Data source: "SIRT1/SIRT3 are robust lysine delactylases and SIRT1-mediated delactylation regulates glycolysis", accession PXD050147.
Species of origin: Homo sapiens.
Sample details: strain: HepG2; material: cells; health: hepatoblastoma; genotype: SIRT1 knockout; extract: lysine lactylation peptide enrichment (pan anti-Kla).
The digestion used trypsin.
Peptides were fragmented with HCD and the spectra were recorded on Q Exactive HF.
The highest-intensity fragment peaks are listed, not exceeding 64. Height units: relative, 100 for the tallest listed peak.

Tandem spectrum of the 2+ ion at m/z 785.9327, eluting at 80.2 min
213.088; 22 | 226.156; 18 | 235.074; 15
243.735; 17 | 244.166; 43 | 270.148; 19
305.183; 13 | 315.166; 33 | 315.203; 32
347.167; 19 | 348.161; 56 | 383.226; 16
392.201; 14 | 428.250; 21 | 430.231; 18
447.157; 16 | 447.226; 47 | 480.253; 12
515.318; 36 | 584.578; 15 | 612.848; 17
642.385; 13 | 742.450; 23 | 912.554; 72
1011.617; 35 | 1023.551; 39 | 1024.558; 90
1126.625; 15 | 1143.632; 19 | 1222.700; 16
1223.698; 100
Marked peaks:
* 213.088 = int. PD
* 226.156 = y2-H2O
* 235.074 = int. SM[+15.9949]
* 244.166 = y2
* 315.203 = y3
* 348.161 = b3
* 428.250 = int. NLK[+72.0211]
* 447.157 = int. SM[+15.9949]PD
* 515.318 = y4
* 742.450 = y6
* 912.554 = y8
* 1011.617 = y9
* 1223.698 = y11
Peptide matches:
* ISM[+15.9949]PDVGLNLK[+72.0211]APK (moderate)
Measured neutral mass: 1569.851 Da